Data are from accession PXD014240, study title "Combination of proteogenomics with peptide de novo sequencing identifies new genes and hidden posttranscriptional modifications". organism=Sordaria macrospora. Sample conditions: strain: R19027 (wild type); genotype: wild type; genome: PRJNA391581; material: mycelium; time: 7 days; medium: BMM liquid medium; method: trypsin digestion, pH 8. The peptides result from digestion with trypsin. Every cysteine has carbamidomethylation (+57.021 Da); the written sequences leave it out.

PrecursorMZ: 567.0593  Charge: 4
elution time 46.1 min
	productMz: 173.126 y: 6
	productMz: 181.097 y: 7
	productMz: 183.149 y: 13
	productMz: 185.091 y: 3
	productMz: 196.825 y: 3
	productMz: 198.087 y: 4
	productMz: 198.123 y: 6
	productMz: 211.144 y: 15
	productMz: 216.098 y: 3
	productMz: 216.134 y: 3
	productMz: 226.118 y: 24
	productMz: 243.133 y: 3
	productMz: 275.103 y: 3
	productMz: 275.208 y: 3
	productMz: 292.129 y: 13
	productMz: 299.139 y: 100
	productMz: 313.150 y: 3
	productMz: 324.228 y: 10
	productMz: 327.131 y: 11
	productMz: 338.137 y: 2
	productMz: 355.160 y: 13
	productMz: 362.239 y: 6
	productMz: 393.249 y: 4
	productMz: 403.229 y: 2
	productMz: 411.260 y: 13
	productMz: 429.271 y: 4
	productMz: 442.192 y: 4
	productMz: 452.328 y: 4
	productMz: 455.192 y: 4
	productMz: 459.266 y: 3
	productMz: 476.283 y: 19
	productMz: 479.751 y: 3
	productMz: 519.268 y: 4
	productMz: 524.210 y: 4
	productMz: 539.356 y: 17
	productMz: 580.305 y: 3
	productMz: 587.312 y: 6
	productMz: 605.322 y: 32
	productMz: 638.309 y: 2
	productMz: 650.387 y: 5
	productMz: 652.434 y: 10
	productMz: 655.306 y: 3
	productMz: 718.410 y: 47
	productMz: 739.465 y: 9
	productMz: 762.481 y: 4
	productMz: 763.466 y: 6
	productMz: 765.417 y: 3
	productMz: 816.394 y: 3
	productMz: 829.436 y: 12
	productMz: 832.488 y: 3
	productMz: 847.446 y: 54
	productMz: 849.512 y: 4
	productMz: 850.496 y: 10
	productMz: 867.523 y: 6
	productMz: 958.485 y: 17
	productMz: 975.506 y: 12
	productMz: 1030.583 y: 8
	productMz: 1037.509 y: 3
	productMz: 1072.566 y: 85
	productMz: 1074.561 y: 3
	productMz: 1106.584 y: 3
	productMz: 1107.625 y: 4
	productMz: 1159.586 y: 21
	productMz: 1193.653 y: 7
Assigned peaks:
m/z 275.208: y2 +KK
m/z 362.239: y3 +S
m/z 476.283: y4 +N
m/z 605.322: y5 +E
m/z 718.410: y6 +L
m/z 847.446: y7 +E
m/z 975.506: y8 +Q
m/z 1072.566: y9 +P
m/z 1159.586: y10 +S
m/z 580.305: y10²⁺
m/z 327.131: b2 +YY
m/z 455.192: b3 +Q
m/z 655.306: b5 +SL
m/z 1193.653: b10
m/z 587.312: y5-H2O
m/z 829.436: y7-H2O
m/z 958.485: y8-NH3
m/z 479.751: y8-NH3²⁺
m/z 524.210: b4-H2O
m/z 765.417: b13-H2O²⁺
m/z 299.139: a2
m/z 183.149: int. PL-CO
m/z 185.091: int. SP
m/z 198.087: int. QS-H2O
m/z 198.123: int. PQ-CO
m/z 211.144: int. PL
m/z 216.098: int. QS
m/z 216.134: int. SK
m/z 226.118: int. PQ
m/z 243.133: int. EL
m/z 292.129: int. YQ
m/z 313.150: int. SPQ
m/z 324.228: int. PLL
m/z 355.160: int. PQE
m/z 411.260: int. PLLS
m/z 442.192: int. SPQE
Proposed peptide: YYQSLKPLLSPQELENSKK - 99%
Calculated mass: 2264.2052 Da
Precursor error: +1.3 ppm
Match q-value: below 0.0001
Protein match: Carnitine O-acetyltransferase, mitochondrial (SMACR_01845, A0A8S9A5W8)
Taxon: Sordaria macrospora
Residues whose order the peaks leave open: S4-L5, K6-L9